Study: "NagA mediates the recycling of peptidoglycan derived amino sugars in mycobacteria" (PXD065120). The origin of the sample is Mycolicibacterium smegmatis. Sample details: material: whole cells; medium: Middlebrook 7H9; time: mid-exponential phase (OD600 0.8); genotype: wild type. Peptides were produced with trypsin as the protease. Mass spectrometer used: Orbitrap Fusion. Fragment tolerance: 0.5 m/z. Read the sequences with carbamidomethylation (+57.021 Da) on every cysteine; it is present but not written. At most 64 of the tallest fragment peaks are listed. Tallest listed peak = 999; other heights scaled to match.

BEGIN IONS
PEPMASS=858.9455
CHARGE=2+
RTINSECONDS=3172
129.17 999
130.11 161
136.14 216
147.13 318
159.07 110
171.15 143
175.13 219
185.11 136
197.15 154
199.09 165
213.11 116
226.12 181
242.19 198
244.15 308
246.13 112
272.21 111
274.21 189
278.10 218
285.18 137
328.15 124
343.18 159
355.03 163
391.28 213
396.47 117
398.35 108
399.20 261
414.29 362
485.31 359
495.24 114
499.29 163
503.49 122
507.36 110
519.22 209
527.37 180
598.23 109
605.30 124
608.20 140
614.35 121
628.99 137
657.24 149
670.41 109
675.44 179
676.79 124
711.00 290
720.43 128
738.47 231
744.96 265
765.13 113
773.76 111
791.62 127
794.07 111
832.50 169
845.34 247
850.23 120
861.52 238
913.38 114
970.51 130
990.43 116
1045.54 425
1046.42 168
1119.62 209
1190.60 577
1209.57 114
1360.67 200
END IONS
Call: IDKGLAEEADGVQLMK
How sure: very high
PTMs: none; Calculated mass: 1715.8764 Da; Precursor error: +0.0 ppm; Share of listed intensity explained: 38%; Cleavages seen: 12 of 15; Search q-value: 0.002; Protein: Fructose-bisphosphate aldolase class 1 (MSMEG_3507, A0QY23); Position in protein: 104-119; Precursor neutral mass: 1715.876 Da; Residues whose order the peaks leave open: I1-D2, A9-D10, G11-V12
Fragment ions: 129.17: y_1-H2O; 147.13: y_1; 278.10: y_2; 391.28: y_3; 414.29: b_4; 499.29: a_5; 519.22: y_4; 527.37: b_5; 675.44: y_6; 720.43: b_14^2; 744.96: y_14^2; 850.23: p-H2O^2; 861.52: y_8; 990.43: y_9; 1119.62: y_10; 1190.60: y_11; 1360.67: y_13